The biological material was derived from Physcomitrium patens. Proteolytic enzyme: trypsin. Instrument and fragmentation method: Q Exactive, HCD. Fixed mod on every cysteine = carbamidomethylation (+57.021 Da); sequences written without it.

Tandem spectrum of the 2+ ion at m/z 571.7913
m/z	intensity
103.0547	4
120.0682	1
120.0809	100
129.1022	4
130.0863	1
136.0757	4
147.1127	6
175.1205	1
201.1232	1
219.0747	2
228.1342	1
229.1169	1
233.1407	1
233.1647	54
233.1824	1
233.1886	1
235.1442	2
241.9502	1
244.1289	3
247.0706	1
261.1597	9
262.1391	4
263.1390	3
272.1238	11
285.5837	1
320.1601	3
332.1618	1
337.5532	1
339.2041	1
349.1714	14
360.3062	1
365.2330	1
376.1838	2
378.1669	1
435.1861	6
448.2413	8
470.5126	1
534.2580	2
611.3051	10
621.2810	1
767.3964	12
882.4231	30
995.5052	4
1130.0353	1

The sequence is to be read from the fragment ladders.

The precursor m/z of 571.7913 at charge 2+ translates to a neutral mass of 1141.568 Da.

y series from the C-terminal end, starting value H2O + H+ (19.018):
y1 147.1127: +128.0949 = K
y2 262.1391: +115.0264 = D
y3 349.1714: +87.0323 = S
y4 448.2413: +99.0699 = V
y5 611.3051: +163.0638 = Y
y 767.3964: +156.0913 = a gap that may be R, or G + V (this step gives no order)
y 882.4231: +115.0267 = D
y 995.5052: +113.0821 = L/I
MH+ exceeds the last y ion by 147.07, corresponding to F

b ladder as read from the N-terminus, with a proton (1.007) as the base:
b2 261.1597: +260.1524 = a gap that may be F + L/I (this step gives no order)
b3 376.1838: +115.0241 = D

Together the steps give FLD<gap 156.0913>YVSDK, with each open stretch written as its mass. Any L could be I.

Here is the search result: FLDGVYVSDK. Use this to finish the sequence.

156.0913: GV, 156.090 by calculation
The whole peptide comes to 1141.566 Da, against 1141.568 measured.

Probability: 99%
Peak identities: 120.08 (imm F) | 129.10 (y1-H2O) | 130.09 (y1-NH3) | 136.08 (imm Y) | 147.11 (y1) | 201.12 (LD-CO internal) | 229.12 (LD internal) | 233.16 (a2) | 235.14 (VY-CO internal) | 244.13 (y2-H2O) | 261.16 (b2) | 262.14 (y2) | 263.14 (VY internal) | 272.12 (DGV internal) | 320.16 (GVY internal) | 349.17 (y3) | 376.18 (b3) | 435.19 (DGVY internal) | 448.24 (y4) | 611.31 (y5) | 767.40 (y7) | 882.42 (y8) | 995.51 (y9)